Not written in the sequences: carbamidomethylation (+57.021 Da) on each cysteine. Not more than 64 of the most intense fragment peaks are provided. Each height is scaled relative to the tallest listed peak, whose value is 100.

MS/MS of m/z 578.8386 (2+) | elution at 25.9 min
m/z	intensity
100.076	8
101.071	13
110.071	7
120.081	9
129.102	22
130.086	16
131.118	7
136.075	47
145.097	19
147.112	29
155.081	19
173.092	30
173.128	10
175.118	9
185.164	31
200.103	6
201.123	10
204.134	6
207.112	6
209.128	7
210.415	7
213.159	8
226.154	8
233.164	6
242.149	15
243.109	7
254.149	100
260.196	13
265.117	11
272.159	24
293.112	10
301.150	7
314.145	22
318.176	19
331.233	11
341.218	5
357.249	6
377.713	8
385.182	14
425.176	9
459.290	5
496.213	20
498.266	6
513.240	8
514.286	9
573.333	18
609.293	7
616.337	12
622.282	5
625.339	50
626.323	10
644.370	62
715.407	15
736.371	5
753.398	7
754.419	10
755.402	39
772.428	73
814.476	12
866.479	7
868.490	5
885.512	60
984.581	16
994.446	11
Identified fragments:
m/z 101.071: immonium Q
m/z 129.102: y1-H2O
m/z 130.086: y1-NH3
m/z 145.097: a2
m/z 147.112: y1
m/z 155.081: b2-H2O
m/z 173.092: b2
m/z 173.128: TV-CO internal
m/z 185.164: VI-CO internal
m/z 200.103: QA internal
m/z 201.123: TV internal
m/z 213.159: VI internal
m/z 242.149: IQ internal
m/z 243.109: NQ internal
m/z 254.149: b3-H2O
m/z 260.196: y2
m/z 272.159: b3
m/z 314.145: QAN internal
m/z 331.233: y3
m/z 341.218: VIQ internal
m/z 385.182: ANQA internal
m/z 459.290: y4
m/z 573.333: y5
m/z 644.370: y6
m/z 755.402: y7-NH3
m/z 772.428: y7
m/z 868.490: y8-NH3
m/z 885.512: y8
m/z 984.581: y9
Assignment: ATVIQANQAIK, 0.99
PTMs: none
Theoretical neutral mass: 1155.6612 Da
Precursor mass error: +1.3 ppm
Share of listed intensity explained: 64%
Bonds covered: 9 of 10
Neutral mass: 1155.663 Da

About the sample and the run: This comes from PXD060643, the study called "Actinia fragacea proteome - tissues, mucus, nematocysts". Organism: Actinia fragacea. The sample: material: nematocysts; extract: SDT buffer protein extract, trypsin digest. Protein cleavage by trypsin. Spectrometer: Q Exactive HF.